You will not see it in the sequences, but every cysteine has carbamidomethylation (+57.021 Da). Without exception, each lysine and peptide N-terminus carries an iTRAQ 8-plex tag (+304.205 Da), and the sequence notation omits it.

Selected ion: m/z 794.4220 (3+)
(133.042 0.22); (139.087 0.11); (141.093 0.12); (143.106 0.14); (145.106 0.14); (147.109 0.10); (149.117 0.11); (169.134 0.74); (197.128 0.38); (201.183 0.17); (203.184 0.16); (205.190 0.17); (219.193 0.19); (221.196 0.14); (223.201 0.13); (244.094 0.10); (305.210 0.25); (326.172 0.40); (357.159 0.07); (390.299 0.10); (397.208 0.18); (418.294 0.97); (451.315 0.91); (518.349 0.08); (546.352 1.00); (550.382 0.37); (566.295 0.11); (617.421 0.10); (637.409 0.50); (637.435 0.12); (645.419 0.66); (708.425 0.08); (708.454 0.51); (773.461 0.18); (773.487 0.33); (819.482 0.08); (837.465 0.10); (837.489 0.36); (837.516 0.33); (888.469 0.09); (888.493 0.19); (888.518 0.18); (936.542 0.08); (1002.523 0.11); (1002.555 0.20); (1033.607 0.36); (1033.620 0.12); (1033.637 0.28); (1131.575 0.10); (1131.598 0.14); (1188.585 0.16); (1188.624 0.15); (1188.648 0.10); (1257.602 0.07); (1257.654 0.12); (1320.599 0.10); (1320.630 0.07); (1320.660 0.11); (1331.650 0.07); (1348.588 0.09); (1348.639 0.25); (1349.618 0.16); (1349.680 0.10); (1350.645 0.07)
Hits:
- IQVQDNEGCPVEASVK (0.99)
Molecular formula: C87[13C]14H169N27[15N]2O34S
Calculated monoisotopic mass: 2380.2518 Da
Protein match: Calponin-homology (CH) domain-containing protein (FLNA, A0ABI7VSR4)
Protein's organism: Felis catus
Observed mass: 2380.244 Da
Residues whose order the peaks leave open: P10-V11
Labelled peaks: 451.315 -> y1, 550.382 -> y2, 637.409 -> y3, 708.454 -> y4, 837.489 -> y5, 1033.620 -> y7, 418.294 -> b1, 546.352 -> b2, 645.419 -> b3, 773.487 -> b4, 888.518 -> b5, 1002.555 -> b6, 1131.598 -> b7, 1188.624 -> b8, 1348.639 -> b9, 819.482 -> y5-H2O, 390.299 -> a1, 518.349 -> a2, 617.421 -> a3, 169.134 -> int(PV-CO), 197.128 -> int(PV), 244.094 -> int(QD), 326.172 -> int(PVE), 357.159 -> int(CPV), 397.208 -> int(PVEA), 133.042 -> Imm-C(cam), 305.210 -> tag ion

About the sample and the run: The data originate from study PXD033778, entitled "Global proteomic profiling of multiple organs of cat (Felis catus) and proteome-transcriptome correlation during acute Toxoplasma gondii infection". Organism of origin: Felis catus. The sample: time: 7 days post-infection. Digestion protease: trypsin. The instrument was TripleTOF 5600.